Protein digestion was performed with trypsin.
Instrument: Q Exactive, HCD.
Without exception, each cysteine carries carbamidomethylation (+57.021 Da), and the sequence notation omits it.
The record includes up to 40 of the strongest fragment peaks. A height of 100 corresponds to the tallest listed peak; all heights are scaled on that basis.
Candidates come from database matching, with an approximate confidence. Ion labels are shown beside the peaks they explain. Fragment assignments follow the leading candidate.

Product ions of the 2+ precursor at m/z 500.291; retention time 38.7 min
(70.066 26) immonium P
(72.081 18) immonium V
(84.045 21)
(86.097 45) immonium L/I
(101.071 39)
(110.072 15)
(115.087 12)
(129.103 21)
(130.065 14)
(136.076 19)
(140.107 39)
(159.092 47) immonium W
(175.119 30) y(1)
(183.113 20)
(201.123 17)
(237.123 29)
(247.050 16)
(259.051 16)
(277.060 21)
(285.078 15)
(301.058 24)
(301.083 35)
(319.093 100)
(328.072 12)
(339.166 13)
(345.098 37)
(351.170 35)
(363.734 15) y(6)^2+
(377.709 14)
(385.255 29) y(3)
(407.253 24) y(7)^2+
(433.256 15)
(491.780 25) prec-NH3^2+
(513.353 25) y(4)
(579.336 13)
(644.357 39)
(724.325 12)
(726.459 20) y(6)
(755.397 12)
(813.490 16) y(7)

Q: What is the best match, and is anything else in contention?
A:
#1 WSNVKPIR | very high

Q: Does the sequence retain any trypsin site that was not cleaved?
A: No missed sites.

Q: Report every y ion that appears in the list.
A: y1, y3, y4, y6 and y7.